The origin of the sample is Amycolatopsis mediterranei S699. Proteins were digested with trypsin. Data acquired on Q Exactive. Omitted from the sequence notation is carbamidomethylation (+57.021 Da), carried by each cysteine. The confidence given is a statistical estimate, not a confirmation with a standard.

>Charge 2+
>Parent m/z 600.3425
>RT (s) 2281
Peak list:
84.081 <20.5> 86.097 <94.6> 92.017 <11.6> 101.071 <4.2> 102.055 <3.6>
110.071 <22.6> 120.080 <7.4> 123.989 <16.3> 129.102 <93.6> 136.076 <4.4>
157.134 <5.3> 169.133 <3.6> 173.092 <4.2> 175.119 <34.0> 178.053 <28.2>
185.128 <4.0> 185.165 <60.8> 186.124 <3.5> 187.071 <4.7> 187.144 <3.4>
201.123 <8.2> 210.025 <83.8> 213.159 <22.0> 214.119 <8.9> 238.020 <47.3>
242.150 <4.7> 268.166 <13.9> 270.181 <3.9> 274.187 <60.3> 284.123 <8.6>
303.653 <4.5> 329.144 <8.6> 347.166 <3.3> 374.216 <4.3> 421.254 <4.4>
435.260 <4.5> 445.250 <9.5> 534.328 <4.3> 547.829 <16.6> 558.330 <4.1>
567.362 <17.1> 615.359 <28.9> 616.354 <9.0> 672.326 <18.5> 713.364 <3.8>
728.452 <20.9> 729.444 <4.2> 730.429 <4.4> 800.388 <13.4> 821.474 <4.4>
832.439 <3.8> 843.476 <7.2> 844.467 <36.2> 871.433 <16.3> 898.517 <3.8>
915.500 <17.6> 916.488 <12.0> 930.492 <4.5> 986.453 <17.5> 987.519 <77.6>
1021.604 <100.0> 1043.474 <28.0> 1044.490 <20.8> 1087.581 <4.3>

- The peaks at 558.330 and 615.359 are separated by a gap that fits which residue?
  Subtraction gives 57.029, which matches the residue mass of glycine (G) (57.021).

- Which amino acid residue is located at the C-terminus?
  Arginine, R.

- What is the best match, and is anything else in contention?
  IVGSDLGLAAGAR, probability 99%

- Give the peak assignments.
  {"86.097": "immonium L/I", "175.119": "y1", "185.165": "a2", "213.159": "b2", "242.150": "internal-GLA", "270.181": "b3", "374.216": "y4", "445.250": "y5", "558.330": "y6", "615.359": "y7", "728.452": "y8", "843.476": "y9", "930.492": "y10", "987.519": "y11"}

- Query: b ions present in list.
  b2 and b3.